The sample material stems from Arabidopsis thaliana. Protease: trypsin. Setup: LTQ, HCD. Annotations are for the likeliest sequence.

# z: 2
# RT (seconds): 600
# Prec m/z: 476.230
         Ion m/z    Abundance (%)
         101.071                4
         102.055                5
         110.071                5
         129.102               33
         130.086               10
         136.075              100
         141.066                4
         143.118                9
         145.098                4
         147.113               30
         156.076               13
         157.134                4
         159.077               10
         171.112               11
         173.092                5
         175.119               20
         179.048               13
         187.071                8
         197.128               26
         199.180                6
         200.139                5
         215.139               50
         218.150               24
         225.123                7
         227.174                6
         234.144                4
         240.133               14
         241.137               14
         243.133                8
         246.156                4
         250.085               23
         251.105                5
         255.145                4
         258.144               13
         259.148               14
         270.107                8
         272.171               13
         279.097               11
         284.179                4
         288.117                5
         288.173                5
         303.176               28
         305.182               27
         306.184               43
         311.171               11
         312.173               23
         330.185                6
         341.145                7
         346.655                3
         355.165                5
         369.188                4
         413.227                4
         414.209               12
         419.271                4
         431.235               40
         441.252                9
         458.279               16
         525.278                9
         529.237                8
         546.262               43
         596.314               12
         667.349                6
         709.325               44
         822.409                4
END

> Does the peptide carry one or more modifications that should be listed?
Nope.

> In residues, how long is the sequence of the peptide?
It contains 8 residues.

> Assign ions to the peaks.
175.12 (y1 +R); 246.16 (y2 +A); 303.18 (y3 +G); 431.24 (y4 +Q); 546.26 (y5 +D); 709.33 (y6 +Y); 355.17 (y6^2+); 822.41 (y7 +L); 243.13 (b2 +EL); 413.23 (y4-H2O); 414.21 (y4-NH3); 529.24 (y5-NH3); 346.66 (y6-NH3^2+); 225.12 (b2-H2O); 102.06 (a1); 215.14 (a2); 279.10 (int(YD)); 101.07 (imm(Q)); 136.08 (imm(Y))

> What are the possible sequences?
ELYDQGAR (firm, 99%)